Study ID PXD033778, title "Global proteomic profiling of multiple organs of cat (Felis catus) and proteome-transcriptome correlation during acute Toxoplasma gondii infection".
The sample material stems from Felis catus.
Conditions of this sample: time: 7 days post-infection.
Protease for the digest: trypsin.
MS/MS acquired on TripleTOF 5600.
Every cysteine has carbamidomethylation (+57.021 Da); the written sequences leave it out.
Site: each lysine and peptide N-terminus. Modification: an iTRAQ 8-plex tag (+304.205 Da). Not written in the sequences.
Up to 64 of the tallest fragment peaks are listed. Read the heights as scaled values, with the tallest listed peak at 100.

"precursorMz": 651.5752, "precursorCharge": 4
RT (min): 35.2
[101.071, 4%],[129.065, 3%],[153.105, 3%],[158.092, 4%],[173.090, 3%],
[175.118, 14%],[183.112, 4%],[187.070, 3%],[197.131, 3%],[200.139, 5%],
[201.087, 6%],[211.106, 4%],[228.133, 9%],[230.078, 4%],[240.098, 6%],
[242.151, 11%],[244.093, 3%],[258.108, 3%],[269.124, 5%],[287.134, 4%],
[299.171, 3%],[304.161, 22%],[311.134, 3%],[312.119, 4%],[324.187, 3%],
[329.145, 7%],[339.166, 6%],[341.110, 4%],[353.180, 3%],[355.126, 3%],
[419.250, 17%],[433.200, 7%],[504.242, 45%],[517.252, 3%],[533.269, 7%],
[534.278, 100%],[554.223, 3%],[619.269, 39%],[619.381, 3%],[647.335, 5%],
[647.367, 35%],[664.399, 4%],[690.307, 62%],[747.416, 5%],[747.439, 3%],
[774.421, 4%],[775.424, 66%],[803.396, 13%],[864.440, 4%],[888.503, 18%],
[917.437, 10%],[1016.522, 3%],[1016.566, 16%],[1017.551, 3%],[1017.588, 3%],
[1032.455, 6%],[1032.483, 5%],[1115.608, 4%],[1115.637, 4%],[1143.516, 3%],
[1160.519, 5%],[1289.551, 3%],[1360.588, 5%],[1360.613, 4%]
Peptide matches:
- NDLQLQVQAEQDNLADAEER: confident, 99%
PTMs: only the fixed ones | Elemental formula: C100[13C]7H175N32[15N]O42 | Monoisotopic mass: 2602.2778 Da | Error: -2.3 ppm | Backbone bonds with an ion: 19 of 19 | Precursor neutral mass: 2602.272 Da
Matched peaks: 534.278 [b2]; 775.424 [b4]; 690.307 [y6]; 504.242 [y4]; 619.269 [y5]; 647.367 [b3]; 304.161 [y2]; 888.503 [b5]; 419.250 [b1]; 1016.566 [b6]; 175.118 [y1]; 803.396 [y7]; 242.151 [internal-LQ]; 917.437 [y8]; 228.133 [internal-QV]; 329.145 [internal-QAE]; 433.200 [y3]; 201.087 [internal-AE]; 240.098 [internal-EQ-H2O]; 1032.455 [y9]; 1160.519 [y10]; 1360.588 [y12]; 200.139 [internal-QV-CO]; 287.134 [y2-NH3]; 101.071 [imm Q]; 1115.637 [b7]; 158.092 [y1-NH3]; 230.078 [internal-DN]; 311.134 [internal-QAE-H2O]; 244.093 [internal-QD]; 187.070 [internal-AD]; 258.108 [internal-EQ]; 1289.551 [y11]; 299.171 [internal-VQA]; 173.090 [internal-AE-CO]; 517.252 [b2-NH3]; 619.381 [a3]